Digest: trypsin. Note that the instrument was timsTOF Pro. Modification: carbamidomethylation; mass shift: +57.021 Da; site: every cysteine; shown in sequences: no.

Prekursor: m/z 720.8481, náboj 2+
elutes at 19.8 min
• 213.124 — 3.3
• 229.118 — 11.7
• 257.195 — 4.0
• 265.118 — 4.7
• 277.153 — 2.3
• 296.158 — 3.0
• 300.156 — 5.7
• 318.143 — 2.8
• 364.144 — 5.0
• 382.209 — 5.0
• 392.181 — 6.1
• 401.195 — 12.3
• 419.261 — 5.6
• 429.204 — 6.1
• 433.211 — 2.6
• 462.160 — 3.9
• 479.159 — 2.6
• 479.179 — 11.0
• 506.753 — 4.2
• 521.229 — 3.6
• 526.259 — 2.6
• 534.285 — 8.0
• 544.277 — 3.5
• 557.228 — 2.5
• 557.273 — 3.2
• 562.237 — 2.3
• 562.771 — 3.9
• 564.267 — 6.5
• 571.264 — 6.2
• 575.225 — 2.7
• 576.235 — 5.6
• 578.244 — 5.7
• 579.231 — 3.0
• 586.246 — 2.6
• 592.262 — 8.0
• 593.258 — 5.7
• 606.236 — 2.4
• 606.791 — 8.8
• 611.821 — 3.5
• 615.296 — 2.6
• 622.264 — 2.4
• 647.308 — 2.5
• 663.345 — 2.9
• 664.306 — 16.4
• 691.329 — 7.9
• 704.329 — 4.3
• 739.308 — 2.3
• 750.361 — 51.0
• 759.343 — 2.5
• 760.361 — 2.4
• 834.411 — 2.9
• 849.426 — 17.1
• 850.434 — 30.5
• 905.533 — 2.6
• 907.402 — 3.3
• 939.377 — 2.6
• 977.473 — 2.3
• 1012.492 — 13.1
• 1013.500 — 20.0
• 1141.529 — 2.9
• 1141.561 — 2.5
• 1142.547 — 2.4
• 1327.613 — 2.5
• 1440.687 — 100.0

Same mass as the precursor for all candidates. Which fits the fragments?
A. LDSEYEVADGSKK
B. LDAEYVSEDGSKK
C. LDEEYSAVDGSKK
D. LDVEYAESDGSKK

Answer B: LDAEYVSEDGSKK. Ion matches (b and y): 7 for A, 17 for B, 7 for C and 9 for D.

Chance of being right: 99%
Peak identities: 419.261 [y(4)+], 534.285 [y(5)+ +D], 750.361 [y(7)+ +SE], 849.426 [y(8)+ +V], 1012.492 [y(9)+ +Y], 506.753 [y(9)++], 1141.529 [y(10)+ +E], 571.264 [y(10)++], 606.791 [y(11)++ +A], 1327.613 [y(12)+ +D], 664.306 [y(12)++], 229.118 [b(2)+ +LD], 300.156 [b(3)+ +A], 429.204 [b(4)+ +E], 592.262 [b(5)+ +Y], 691.329 [b(6)+ +V], 907.402 [b(8)+ +SE], 257.195 [y(2)-H2O+], 760.361 [b(7)-H2O+], 564.267 [a(5)+], 1440.687 [p+], 392.181 [int. EYV], 479.179 [int. DAEY]